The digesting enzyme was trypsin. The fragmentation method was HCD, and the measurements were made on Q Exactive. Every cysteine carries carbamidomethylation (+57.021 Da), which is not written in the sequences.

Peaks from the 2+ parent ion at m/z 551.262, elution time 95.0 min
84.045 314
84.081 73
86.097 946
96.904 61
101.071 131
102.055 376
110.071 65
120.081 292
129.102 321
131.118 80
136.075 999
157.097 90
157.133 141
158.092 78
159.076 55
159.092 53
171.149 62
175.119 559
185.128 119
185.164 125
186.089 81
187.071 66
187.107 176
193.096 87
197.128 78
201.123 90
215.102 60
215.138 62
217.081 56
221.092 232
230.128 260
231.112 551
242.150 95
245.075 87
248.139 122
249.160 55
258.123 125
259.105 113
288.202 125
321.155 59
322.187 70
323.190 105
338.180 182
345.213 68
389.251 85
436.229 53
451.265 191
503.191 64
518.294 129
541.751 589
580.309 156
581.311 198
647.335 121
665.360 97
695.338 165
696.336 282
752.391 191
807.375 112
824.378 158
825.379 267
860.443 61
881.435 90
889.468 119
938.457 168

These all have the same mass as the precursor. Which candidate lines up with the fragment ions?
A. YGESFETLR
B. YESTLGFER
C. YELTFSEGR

Answer: A
b and y ion matches: 9 for A, 2 for B and 3 for C.

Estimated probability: 99%
Labelled peaks:
136.075 immonium Y
86.097 immonium L/I
175.119 y(1)
102.055 immonium E
84.045 immonium E-18
120.081 immonium F
221.092 b(2)
752.391 y(6)
938.457 y(8)
518.294 y(4)
288.202 y(2)
665.360 y(5)
881.435 y(7)
193.096 a(2)
389.251 y(3)
158.092 y(1)-17